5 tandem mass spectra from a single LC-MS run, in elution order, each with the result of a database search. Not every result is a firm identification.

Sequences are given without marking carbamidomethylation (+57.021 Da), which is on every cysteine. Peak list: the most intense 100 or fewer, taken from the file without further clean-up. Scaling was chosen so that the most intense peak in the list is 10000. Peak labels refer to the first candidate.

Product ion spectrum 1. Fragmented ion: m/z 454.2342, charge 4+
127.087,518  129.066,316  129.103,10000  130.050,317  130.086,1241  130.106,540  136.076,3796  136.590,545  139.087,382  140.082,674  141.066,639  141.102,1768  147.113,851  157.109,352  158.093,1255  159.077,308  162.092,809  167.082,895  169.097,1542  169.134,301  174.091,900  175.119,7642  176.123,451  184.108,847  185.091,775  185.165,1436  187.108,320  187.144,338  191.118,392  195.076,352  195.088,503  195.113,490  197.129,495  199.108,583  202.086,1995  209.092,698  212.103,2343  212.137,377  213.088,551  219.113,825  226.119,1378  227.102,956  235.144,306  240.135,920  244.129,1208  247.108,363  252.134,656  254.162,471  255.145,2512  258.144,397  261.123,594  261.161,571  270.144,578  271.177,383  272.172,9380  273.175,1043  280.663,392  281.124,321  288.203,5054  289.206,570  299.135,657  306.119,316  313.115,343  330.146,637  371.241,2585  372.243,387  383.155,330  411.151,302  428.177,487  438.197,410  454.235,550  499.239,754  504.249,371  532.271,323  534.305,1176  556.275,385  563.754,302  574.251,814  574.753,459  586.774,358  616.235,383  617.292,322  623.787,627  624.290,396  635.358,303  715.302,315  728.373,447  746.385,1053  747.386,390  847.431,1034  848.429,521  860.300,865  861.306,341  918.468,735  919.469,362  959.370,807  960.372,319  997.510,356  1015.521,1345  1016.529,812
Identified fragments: 175.12 -> y1 +R | 272.17 -> y2 +P | 136.59 -> y2++ | 371.24 -> y3 +V | 534.31 -> y4 +Y | 635.36 -> y5 +T | 746.39 -> y6 +E(-h2o) | 847.43 -> y7 +T | 918.47 -> y8 +A | 1015.52 -> y9 +P | 244.13 -> b2 +KD | 157.11 -> y1-H2O | 158.09 -> y1-NH3 | 254.16 -> y2-H2O | 255.15 -> y2-NH3 | 728.37 -> y6-H2O | 997.51 -> y9-H2O | 226.12 -> b2-H2O | 227.10 -> b2-NH3 | 162.09 -> b3-H2O++ | 438.20 -> b4-NH3 | 219.11 -> b4-H2O++ | 454.24 -> prec++++ | 141.10 -> int PA-CO | 169.10 -> int PA | 169.13 -> int VP-CO | 184.11 -> int PN-CO | 185.09 -> int DP-CO | 197.13 -> int VP | 212.10 -> int PN | 213.09 -> int DP | 240.14 -> int EK-H2O | 252.13 -> int PAT-H2O | 258.14 -> int EK | 270.14 -> int PAT | 281.12 -> int PNS-H2O | 299.14 -> int PNS | 428.18 -> int PNSE | 556.28 -> int PNSEK | 136.08 -> imm Y | 176.12 -> y1 M+1 | 273.18 -> y2 M+1 | 372.24 -> y3 M+1 | 747.39 -> y6 M+1 | 848.43 -> y7 M+1 | 919.47 -> y8 M+1 | 1016.53 -> y9 M+1
Best candidate: KDPNSEKPATE(-h2o)TYVPR (moderate, 75%); or KDPNSEKPATET(-h2o)YVPR (very low, 10%)
The peaks do not settle the modification site.

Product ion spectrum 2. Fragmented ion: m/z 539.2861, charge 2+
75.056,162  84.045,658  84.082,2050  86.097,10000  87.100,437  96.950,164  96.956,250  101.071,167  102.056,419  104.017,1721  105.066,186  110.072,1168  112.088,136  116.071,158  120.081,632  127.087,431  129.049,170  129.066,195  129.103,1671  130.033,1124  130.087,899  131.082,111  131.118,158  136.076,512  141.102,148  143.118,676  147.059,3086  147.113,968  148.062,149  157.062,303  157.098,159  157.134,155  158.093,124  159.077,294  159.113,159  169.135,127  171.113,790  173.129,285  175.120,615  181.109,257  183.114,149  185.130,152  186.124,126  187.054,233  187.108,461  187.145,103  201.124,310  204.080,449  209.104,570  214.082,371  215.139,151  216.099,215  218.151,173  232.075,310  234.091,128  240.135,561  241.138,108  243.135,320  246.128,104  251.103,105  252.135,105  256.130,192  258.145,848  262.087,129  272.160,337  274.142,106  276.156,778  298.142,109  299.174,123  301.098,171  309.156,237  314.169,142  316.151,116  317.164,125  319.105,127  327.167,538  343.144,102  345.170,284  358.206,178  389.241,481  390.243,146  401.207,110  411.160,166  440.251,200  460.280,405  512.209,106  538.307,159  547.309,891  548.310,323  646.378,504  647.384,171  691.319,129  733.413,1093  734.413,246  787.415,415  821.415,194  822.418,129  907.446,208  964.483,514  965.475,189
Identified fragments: none made
Best candidate: no peptide assigned

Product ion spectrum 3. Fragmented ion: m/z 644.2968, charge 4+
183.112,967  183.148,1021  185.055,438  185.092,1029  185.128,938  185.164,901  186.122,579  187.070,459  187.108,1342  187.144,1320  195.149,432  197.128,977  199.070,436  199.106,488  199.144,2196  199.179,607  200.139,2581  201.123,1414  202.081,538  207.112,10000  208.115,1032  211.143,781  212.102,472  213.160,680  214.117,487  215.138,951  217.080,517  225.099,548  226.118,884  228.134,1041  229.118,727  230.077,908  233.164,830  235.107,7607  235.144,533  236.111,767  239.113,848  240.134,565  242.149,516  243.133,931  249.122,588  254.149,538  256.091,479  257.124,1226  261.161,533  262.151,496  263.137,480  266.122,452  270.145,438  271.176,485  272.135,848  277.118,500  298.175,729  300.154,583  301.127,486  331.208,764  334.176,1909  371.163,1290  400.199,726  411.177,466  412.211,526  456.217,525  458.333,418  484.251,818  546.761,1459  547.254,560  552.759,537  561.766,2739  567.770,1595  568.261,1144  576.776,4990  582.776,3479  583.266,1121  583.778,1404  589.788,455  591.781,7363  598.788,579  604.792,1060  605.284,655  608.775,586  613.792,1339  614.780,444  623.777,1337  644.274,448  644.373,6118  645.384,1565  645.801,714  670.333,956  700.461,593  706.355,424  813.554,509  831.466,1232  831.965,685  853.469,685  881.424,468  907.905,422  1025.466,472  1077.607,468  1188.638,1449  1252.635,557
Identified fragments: 257.12 -> y2 +TH | 371.16 -> y3 +N | 484.25 -> y4 +L | 670.33 -> y5 +W | 1025.47 -> y8 +MSH | 235.11 -> b2 +AY | 334.18 -> b3 +V | 239.11 -> y2-H2O | 207.11 -> a2 | 411.18 -> int SHW | 208.12 -> a2 M+1 | 236.11 -> b2 M+1
Best candidate: AYVVVNDSCYHQLMSHWLNTH (high, 90%)
Mods: only the fixed ones | Molecular formula: C114H164N32O33S2 | Intensity explained: 23% | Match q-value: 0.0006

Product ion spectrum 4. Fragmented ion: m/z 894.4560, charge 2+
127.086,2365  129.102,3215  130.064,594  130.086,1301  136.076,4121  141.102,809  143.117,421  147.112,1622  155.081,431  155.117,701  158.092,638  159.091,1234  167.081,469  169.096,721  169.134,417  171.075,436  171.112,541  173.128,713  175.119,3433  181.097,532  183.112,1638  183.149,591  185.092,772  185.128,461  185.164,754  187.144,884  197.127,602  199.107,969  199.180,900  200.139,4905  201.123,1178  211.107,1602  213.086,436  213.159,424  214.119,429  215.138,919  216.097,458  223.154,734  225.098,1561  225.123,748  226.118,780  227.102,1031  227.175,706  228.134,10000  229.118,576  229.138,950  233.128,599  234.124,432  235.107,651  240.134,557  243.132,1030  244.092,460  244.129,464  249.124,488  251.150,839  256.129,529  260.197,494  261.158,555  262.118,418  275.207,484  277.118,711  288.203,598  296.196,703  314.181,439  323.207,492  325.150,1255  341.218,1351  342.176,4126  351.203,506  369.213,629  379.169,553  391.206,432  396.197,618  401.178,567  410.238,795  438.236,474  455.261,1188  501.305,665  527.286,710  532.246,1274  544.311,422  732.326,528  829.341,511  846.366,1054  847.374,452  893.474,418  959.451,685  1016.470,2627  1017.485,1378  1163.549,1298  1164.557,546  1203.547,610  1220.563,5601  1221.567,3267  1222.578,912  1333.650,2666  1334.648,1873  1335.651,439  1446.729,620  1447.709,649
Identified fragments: 175.12 -> y1 +R | 532.25 -> y4 +NNE | 732.33 -> y6 +AE | 846.37 -> y7 +N | 959.45 -> y8 +I | 1016.47 -> y9 +G | 1163.55 -> y10 +F | 1220.56 -> y11 +G | 1333.65 -> y12 +L | 1446.73 -> y13 +L | 228.13 -> b2 +NL | 342.18 -> b3 +N | 455.26 -> b4 +L | 158.09 -> y1-NH3 | 401.18 -> y3-NH3 | 829.34 -> y7-NH3 | 1203.55 -> y11-NH3 | 211.11 -> b2-NH3 | 325.15 -> b3-NH3 | 438.24 -> b4-NH3 | 200.14 -> a2 | 314.18 -> a3 | 143.12 -> int LG-CO | 171.11 -> int LG | 199.18 -> int LL-CO | 216.10 -> int EN-CO | 227.18 -> int LL | 244.09 -> int EN | 262.12 -> int GFG | 341.22 -> int LNL | 229.14 -> b2 M+1 | 847.37 -> y7 M+1 | 1164.56 -> y10 M+1 | 1221.57 -> y11 M+1 | 1222.58 -> y11 M+2 | 1334.65 -> y12 M+1 | 1335.65 -> y12 M+2
Best candidate: NLNLLGFGINAENNER (very high, 99%)
Mods: none | Molecular formula: C76H122N24O26 | Intensity explained: 53% | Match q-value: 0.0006

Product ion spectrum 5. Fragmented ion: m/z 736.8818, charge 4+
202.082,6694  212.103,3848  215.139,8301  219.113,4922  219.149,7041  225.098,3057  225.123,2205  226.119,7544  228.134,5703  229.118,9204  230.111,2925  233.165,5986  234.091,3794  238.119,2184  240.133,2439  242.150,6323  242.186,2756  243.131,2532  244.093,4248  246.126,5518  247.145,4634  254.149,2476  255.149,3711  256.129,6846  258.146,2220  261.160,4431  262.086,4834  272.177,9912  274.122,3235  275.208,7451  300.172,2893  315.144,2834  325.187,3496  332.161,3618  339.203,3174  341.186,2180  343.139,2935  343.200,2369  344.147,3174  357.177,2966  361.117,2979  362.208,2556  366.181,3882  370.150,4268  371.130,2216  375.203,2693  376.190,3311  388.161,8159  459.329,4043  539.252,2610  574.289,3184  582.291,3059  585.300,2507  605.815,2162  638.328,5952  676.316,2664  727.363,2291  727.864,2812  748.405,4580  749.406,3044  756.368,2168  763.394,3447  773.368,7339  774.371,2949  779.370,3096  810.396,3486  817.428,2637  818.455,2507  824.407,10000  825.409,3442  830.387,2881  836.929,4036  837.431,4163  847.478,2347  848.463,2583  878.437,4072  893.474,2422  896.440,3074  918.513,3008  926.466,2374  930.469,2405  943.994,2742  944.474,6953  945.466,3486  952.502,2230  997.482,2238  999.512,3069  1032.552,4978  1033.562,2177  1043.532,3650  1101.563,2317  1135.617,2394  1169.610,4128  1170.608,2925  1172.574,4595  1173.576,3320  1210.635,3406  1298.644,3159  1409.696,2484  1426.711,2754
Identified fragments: none made
Best candidate: no peptide assigned

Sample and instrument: Proteolysis: trypsin. How were the ions fragmented? By HCD.